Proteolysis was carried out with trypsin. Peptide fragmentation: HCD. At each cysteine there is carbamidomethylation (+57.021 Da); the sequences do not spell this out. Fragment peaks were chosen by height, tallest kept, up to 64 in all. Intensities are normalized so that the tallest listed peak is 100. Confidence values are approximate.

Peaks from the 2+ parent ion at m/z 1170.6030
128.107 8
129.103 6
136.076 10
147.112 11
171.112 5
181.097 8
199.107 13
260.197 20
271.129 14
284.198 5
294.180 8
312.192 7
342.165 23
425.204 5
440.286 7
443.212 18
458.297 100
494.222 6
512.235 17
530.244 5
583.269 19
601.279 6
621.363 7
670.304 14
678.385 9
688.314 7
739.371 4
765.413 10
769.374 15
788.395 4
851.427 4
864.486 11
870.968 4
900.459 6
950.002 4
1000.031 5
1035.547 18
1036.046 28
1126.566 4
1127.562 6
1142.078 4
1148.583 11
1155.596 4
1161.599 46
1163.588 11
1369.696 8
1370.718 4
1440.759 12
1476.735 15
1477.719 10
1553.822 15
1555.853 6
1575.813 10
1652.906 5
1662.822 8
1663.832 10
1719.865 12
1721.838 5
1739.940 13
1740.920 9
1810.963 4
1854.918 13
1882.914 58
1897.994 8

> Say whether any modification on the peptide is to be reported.
Yes. Modification list: acetylation on the N-terminus.

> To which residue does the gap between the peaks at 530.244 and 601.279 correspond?
The match is alanine (A): gap 71.035, residue mass 71.037.

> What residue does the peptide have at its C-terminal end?
K (lysine).

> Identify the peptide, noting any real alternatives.
  (+42.01)-IDATSASVLASRFDVSGYPTIK	0.99

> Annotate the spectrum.
a1 128.107, y1-H2O 129.103, imm(Y) 136.076, y1 147.112, internal-PT-CO 171.112, internal-PT-H2O 181.097, internal-PT 199.107, y2 260.197, b2 271.129, internal-VLA 284.198, internal-PTI-H2O 294.180, internal-PTI 312.192, b3 342.165, b4-H2O 425.204, y4-H2O 440.286, b4 443.212, y4 458.297, b5-H2O 512.235, b5 530.244, b6-H2O 583.269, b6 601.279, y5 621.363, b7-H2O 670.304, y6 678.385, b7 688.314, y7 765.413, b8-H2O 769.374, b15^2+ 788.395, b17-H2O^2+ 851.427, y8 864.486, b9 900.459, y19^2+ 1000.031, y20^2+ 1035.547, y20^2+ isotope 1036.046, y10 1126.566, p-H2O^2+ 1161.599, y12 1369.696, y13 1440.759, b14 1476.735, y14 1553.822, b15 1575.813, y15 1652.906, b16 1662.822, b16 isotope 1663.832, b17 1719.865, y16 1739.940, y17 1810.963, a18 1854.918, b18 1882.914, y18 1897.994

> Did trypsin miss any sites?
The number of missed sites is 1: after R12.

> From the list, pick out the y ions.
y1, y2, y4, y5, y6, y7, y8, y10, y12, y13, y14, y15, y16, y17, y18, y19 and y20.

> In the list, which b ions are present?
b2, b3, b4, b5, b6, b7, b9, b14, b15, b16, b17 and b18.